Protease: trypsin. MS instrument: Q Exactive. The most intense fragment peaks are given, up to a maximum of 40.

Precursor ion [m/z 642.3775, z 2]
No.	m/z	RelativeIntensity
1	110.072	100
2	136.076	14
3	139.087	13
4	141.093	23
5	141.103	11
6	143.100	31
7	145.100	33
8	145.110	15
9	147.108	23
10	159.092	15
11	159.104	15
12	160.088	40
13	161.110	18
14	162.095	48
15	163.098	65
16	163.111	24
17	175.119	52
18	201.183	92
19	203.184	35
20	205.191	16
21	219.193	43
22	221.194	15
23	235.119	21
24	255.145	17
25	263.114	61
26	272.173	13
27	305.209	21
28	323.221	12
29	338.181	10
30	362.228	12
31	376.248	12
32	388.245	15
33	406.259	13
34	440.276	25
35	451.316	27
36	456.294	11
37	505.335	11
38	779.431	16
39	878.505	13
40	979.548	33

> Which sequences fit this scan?
[iTRAQ8plex]-TVHWIAPR
Certainty: secure

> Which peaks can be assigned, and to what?
110.072 (imm. H) | 175.119 (y_1) | 255.145 (y_2-NH3) | 779.431 (y_6) | 159.092 (imm. W) | 878.505 (y_7) | 272.173 (y_2) | 406.259 (b_1) | 456.294 (y_4) | 505.335 (b_2)

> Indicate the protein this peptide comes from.
Fibronectin (FN1, P02751), residues 1466 to 1473.

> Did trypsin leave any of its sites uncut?
Zero missed sites.

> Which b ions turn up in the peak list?
b1 and b2.

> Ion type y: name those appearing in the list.
y1, y2, y4, y6 and y7.